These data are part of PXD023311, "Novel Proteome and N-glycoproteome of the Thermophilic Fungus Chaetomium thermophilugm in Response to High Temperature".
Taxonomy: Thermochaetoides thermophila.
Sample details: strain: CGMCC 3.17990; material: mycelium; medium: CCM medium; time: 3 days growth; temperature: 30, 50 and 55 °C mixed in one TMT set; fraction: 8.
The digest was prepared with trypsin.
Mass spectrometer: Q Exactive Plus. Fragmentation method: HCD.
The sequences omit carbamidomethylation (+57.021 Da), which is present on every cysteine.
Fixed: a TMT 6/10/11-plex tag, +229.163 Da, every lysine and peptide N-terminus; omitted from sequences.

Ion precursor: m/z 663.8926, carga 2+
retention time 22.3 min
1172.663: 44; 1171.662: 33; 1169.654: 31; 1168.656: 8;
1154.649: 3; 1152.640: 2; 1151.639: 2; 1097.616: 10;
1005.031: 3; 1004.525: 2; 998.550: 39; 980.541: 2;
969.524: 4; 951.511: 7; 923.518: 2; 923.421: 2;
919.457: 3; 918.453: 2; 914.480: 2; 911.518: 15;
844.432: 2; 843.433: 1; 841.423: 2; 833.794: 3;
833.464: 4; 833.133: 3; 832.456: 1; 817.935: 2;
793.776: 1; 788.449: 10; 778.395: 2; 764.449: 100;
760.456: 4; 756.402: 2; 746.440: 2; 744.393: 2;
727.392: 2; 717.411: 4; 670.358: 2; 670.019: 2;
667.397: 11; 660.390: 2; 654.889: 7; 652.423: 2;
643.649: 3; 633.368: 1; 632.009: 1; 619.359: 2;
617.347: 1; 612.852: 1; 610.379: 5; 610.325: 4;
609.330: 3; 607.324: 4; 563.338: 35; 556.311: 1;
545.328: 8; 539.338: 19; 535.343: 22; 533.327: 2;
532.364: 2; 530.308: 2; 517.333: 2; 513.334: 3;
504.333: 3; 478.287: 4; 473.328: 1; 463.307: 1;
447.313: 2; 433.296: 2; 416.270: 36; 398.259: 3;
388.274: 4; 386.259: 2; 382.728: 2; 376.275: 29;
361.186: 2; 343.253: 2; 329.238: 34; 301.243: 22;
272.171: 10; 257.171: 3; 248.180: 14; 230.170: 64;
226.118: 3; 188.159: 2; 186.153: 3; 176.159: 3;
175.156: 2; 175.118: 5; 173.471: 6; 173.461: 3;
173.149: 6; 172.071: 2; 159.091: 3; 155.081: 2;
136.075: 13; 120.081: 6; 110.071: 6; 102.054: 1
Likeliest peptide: VSFPGAYK
Posterior probability: 99%
Modified residues: only the fixed ones
Molecular formula: C58[13C]8H101N11[15N]2O15
Error: -3.2 ppm
Backbone bonds with an ion: 7 of 7
Measured neutral mass: 1325.771 Da
Assigned peaks: y5 (764.45), intact tag (230.17), y7 (998.55), b2 (416.27), b3 (563.34), b1 (329.24), y1 (376.28), a1 (301.24), a3 (535.34), y2 (539.34), y6 (911.52), Y immonium (136.08), y4 (667.40), b6 (788.45), b3-H2O (545.33), parent-H2O^2+ (654.89), b7 (951.51), F immonium (120.08), y3 (610.38), b5 (717.41), a2 (388.27), a6 (760.46), b2-H2O (398.26), int. PGA (226.12), y5^2+ (382.73), b4 (660.39), a7 (923.52), y7-H2O (980.54), int. PG (155.08)